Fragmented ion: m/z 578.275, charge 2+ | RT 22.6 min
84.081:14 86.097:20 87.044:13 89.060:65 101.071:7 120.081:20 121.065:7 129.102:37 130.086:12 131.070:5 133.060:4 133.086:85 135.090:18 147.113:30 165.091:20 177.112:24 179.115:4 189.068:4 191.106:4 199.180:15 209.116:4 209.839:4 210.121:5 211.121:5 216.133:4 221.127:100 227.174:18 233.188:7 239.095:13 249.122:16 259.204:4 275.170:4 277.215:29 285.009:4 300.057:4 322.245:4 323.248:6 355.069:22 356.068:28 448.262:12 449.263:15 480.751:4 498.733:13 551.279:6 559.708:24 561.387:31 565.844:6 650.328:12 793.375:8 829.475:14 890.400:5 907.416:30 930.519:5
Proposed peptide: TFNNQEFQK [99%]
Modified residues: none | Calculated monoisotopic mass: 1154.5356 Da | Backbone bonds with an ion: 5 of 8 | From protein: General negative regulator of transcription subunit 1 (CDC39, P25655) | Protein positions: 116-124 | Taxon: Saccharomyces cerevisiae
Annotation:
84.081 14 imm. K-NH3
86.097 20 ?
87.044 13 ?
89.060 65 ?
101.071 7 imm. Q
120.081 20 imm. F
121.065 7 ?
129.102 37 y(1)-H2O
130.086 12 y(1)-NH3
131.070 5 ?
133.060 4 ?
133.086 85 ?
135.090 18 ?
147.113 30 y(1)
165.091 20 ?
177.112 24 ?
179.115 4 ?
189.068 4 ?
191.106 4 ?
199.180 15 ?
209.116 4 ?
209.839 4 ?
210.121 5 ?
211.121 5 ?
216.133 4 ?
221.127 100 a(2)
227.174 18 ?
233.188 7 ?
239.095 13 ?
249.122 16 b(2)
259.204 4 ?
275.170 4 y(2)
277.215 29 ?
285.009 4 ?
300.057 4 ?
322.245 4 ?
323.248 6 ?
355.069 22 ?
356.068 28 ?
448.262 12 ?
449.263 15 ?
480.751 4 ?
498.733 13 ?
551.279 6 y(4)
559.708 24 ?
561.387 31 ?
565.844 6 ?
650.328 12 ?
793.375 8 y(6)
829.475 14 ?
890.400 5 y(7)-NH3
907.416 30 y(7)
930.519 5 ?

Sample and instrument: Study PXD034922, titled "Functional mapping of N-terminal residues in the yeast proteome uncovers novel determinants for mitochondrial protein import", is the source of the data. Sample: Saccharomyces cerevisiae. Conditions of this sample: strain: BY4741; material: cells; genotype: ARD1-protein A tagged; treatment: bait Ard1p (NatA); extract: IgG affinity purification of translating ribosomes (sel-TRAP). Proteolytic enzyme: trypsin. The instrument in this experiment was Q Exactive; ions were fragmented by HCD.